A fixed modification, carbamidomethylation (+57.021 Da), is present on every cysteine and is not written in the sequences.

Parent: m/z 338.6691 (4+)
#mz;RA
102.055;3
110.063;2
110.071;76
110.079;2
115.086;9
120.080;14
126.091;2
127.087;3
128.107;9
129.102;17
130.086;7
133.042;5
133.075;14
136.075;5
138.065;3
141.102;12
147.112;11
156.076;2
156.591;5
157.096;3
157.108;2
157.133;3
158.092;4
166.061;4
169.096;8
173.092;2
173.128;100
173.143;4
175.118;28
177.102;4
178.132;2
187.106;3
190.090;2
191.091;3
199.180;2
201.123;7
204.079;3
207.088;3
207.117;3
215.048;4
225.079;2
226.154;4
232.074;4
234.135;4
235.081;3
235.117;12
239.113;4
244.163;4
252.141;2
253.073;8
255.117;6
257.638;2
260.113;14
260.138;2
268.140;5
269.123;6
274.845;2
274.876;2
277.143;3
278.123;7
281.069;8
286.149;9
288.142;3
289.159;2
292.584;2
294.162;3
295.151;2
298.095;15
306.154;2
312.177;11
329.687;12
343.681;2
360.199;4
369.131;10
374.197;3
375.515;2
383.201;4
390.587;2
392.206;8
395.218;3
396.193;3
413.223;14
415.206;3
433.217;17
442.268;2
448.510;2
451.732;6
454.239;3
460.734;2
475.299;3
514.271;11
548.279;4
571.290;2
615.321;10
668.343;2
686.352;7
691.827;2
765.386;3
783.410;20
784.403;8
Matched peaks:
ion	m/z
y1 +R	175.118
y2 +H	312.177
y2++	156.591
y3 +T	413.223
y3++	207.117
y4 +T	514.271
y4++	257.638
y5 +T	615.321
y6 +A	686.352
y6++	343.681
y7 +P	783.410
y7++	392.206
y8++ +H	460.734
b2 +SL	201.123
y1-H2O	157.108
y1-NH3	158.092
y2-NH3	295.151
y3-H2O	395.218
y3-NH3	396.193
y6-H2O	668.343
y7-H2O	765.386
y7-H2O++	383.201
y8-H2O++	451.732
a2	173.128
a3	244.163
int(PA-CO)	141.102
int(PA)	169.096
int(AT)	173.092
int(AC-CO)	204.079
int(AC)	232.074
int(HP)	235.117
int(TH)	239.113
int(CH)	298.095
int(HPA)	306.154
int(ACH)	369.131
Imm-H	110.071
Imm-C(cam)	133.042
Interpretation: SLACHPATTTHR, probability 0.99
PTMs: only the fixed ones; Elemental formula: C55H90N20O18S; Monoisotopic mass: 1350.6463 Da; Mass error: +0.8 ppm; Matched intensity: 57%; Bond coverage: 9 of 11; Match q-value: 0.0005; Precursor neutral mass: 1350.647 Da

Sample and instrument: Proteolysis: trypsin. The instrument in this experiment was Q Exactive; ions were fragmented by HCD.